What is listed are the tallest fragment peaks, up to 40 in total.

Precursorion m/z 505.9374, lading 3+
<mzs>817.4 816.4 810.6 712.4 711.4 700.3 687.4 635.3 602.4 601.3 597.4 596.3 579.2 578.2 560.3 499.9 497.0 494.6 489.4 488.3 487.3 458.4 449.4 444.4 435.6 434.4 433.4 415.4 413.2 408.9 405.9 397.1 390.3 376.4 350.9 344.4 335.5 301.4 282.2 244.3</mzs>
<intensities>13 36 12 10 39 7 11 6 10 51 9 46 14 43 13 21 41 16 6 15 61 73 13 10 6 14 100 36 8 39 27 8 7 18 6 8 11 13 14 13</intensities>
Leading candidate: [TMT6plex]-VETQEVNPGASR
Confidence in the match: near certain, 99%
Modified residues: a TMT 6/10/11-plex tag on the N-terminus | Formula: C60[13C]4H107N18[15N]O23 | Calculated monoisotopic mass: 1514.7892 Da | Error: +0.8 ppm | Backbone bonds with an ion: 5 of 11 | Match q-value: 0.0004 | Protein match: Uncharacterized protein KIAA1671 (KIAA1671, Q9BY89) | Position in protein: 997-1008 | Protein's organism: Homo sapiens | Order not shown by the fragments: V1-Q4, G9-R12
Peak assignments: 244.3 is y5^2+ or y2-H2O, 301.4 is y6^2+, 344.4 is b4^2+, 350.9 is y7^2+, 390.3 is y4, 415.4 is y8^2+, 449.4 is b6-H2O^2+, 458.4 is b6^2+ or b2, 487.3 is y5, 488.3 is y5 13C, 499.9 is prec-H2O^3+, 601.3 is y6, 602.4 is y6 13C, 687.4 is b4, 700.3 is y7, 816.4 is b5, 817.4 is b5 13C

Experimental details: The sample is from Homo sapiens. Experimental condition: material: cells (streptavidin-enriched proximity-labeled proteins); genotype: doxycycline-inducible AT1R-APEX overexpression; extract: biotin-streptavidin enrichment; method: TMT multiplexed labeling, Orbitrap. The enzyme used for digestion was trypsin. Fragmented using CID. The fragment scans are low resolution (about ±0.5 m/z).